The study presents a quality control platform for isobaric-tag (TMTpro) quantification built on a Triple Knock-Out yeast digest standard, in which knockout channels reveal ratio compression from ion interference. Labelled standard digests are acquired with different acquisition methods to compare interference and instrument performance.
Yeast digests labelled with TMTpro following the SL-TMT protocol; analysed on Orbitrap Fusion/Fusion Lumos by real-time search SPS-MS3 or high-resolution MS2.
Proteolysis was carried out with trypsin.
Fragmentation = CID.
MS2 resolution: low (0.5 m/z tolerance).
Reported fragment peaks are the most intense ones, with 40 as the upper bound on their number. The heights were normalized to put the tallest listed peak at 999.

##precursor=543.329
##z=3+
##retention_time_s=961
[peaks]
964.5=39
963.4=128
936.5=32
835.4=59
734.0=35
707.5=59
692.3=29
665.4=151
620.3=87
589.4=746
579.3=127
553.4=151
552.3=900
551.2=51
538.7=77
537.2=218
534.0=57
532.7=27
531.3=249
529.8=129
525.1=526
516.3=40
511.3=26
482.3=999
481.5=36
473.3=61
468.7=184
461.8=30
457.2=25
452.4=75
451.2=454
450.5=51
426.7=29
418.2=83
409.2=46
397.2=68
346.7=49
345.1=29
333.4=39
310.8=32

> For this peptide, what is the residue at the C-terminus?
Lysine, symbol K.

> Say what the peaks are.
{"451.2": "y1 +K[iTRAQ8plex]", "552.3": "y2 +T", "665.4": "y3 +I", "397.2": "y4^2 +Q", "620.3": "b3 +[iTRAQ8plex]-AML", "835.4": "b5 +SQ", "418.2": "b5^2", "963.4": "b6 +Q", "482.3": "b6^2", "538.7": "b7^2 +I", "589.4": "b8^2 +T", "345.1": "b4-H2O^2", "409.2": "b5-H2O^2", "529.8": "b7-H2O^2", "537.2": "parent-H2O^3", "452.4": "y1 M+1", "553.4": "y2 M+1", "964.5": "b6 M+1"}

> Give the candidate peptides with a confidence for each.
[iTRAQ8plex]-AMLSQQITK[iTRAQ8plex] [99%]

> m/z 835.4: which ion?
The peak at m/z 835.4 is b5: the first 5 residues (AMLSQ), charge 1+.

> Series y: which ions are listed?
y1, y2, y3 and y4.

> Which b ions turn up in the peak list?
b3, b5, b6, b7 and b8.